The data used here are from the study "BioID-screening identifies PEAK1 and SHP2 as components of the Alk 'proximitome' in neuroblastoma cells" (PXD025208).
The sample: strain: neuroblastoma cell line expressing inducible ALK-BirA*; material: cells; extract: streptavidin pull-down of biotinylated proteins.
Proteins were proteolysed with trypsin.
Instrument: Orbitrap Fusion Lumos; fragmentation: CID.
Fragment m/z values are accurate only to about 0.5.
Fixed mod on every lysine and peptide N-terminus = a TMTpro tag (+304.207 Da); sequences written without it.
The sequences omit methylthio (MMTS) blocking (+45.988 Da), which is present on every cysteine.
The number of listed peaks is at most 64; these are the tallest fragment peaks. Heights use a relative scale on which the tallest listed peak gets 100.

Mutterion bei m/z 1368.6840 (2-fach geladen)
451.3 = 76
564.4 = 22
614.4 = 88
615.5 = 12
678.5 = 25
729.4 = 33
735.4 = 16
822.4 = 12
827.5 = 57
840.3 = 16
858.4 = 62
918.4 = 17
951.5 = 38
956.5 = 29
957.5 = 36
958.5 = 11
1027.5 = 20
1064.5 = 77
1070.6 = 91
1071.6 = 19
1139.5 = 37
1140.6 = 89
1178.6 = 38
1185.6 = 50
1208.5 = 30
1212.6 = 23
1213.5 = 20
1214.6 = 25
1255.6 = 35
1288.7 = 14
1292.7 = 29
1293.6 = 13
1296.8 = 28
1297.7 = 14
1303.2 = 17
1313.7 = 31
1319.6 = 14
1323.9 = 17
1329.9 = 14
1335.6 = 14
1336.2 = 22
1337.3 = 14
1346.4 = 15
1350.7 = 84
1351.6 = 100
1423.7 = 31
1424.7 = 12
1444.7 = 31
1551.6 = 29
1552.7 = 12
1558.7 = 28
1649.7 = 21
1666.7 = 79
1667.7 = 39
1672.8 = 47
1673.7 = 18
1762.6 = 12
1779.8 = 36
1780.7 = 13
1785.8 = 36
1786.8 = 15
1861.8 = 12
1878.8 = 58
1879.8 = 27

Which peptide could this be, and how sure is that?
TSQNSELNNMQDLVEDYK (confidence 99%)

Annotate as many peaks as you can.
1070.6 is y6, 614.4 is y2, 1666.7 is b12, 1064.5 is b7, 451.3 is y1, 858.4 is y4, 1878.8 is b14, 1185.6 is y7, 1672.8 is y11, 1667.7 is b12+i, 1178.6 is b8, 951.5 is b6, 957.5 is y5, 1779.8 is b13, 1785.8 is y12, 729.4 is y3, 1444.7 is y9, 1313.7 is y8, 1423.7 is b10, 1292.7 is b9, 1551.6 is b11, 1558.7 is y10, 1879.8 is b14+i, 1649.7 is b12-NH3, 1071.6 is y6+i, 1673.7 is y11+i, 735.4 is b4, 840.3 is y4-H2O, 1786.8 is y12+i, 1780.7 is b13+i, 1293.6 is b9+i, 615.5 is y2+i, 822.4 is b5, 1552.7 is b11+i, 1424.7 is b10+i, 1861.8 is b14-NH3, 958.5 is y5+i